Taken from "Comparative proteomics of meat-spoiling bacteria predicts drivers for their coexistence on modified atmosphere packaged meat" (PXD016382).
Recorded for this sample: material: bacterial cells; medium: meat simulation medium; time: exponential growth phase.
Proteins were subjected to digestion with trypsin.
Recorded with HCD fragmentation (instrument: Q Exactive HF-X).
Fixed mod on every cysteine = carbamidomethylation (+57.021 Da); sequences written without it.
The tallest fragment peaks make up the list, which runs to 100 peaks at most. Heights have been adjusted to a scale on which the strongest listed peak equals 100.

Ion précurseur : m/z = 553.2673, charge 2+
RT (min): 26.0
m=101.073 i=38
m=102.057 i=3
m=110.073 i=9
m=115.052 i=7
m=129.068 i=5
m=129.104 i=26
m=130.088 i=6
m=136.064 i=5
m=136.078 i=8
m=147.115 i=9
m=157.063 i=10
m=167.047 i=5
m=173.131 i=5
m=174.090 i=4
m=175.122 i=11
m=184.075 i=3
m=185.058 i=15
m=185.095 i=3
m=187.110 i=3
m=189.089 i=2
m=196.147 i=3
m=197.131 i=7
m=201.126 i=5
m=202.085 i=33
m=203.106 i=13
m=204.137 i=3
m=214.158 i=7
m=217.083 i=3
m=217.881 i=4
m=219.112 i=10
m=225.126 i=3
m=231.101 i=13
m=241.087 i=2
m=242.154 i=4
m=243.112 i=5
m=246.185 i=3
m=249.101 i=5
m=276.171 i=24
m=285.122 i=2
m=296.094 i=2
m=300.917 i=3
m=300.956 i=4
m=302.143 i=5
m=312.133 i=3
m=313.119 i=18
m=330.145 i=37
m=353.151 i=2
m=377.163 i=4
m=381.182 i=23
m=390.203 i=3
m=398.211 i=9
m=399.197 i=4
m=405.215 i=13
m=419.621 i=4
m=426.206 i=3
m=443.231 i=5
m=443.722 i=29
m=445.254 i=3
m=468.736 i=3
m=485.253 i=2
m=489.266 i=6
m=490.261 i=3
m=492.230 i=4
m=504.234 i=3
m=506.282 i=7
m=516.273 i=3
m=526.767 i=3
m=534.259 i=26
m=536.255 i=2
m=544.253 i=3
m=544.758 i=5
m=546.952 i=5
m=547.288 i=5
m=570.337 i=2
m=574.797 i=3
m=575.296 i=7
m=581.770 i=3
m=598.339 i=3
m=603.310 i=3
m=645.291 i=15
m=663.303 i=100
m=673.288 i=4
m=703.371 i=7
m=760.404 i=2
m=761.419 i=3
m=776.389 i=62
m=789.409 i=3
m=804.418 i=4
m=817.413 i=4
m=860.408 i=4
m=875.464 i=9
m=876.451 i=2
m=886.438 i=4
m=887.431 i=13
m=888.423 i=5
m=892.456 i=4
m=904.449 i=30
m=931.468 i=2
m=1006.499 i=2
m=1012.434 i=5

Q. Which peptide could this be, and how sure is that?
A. SNQIEEETR
Posterior probability: 99%
Not ruled out: none

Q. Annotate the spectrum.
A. 101.073 (imm Q); 102.057 (imm E); 174.090 (a2+); 175.122 (y1+); 184.075 (b2-H2O+); 185.058 (b2-NH3+); 202.085 (b2+); 203.106 (internal ET-CO); 214.158 (internal QI-CO); 231.101 (internal ET); 242.154 (internal QI); 243.112 (internal NQ); 276.171 (y2+); 312.133 (b3-H2O+); 313.119 (b3-NH3+); 330.145 (b3+); 405.215 (y3+); 426.206 (b4-NH3+); 443.231 (b4+); 443.722 (y7-H2O++); 534.259 (y4+); 544.758 (precursor-NH3++); 645.291 (y5-H2O+); 663.303 (y5+); 776.389 (y6+); 886.438 (y7-H2O+); 887.431 (y7-NH3+); 904.449 (y7+)

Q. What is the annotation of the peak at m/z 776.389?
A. That's y6+ at m/z 776.389, in other words the last 6 residues (IEEETR), charge 1+.

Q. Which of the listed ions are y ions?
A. y1, y2, y3, y4, y5, y6 and y7.

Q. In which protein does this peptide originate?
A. Global transcriptional regulator CodY (codY, A0A2R8A0Y0, Carnobacterium divergens), residues 165 to 173; number of other genes with the same peptide: 1.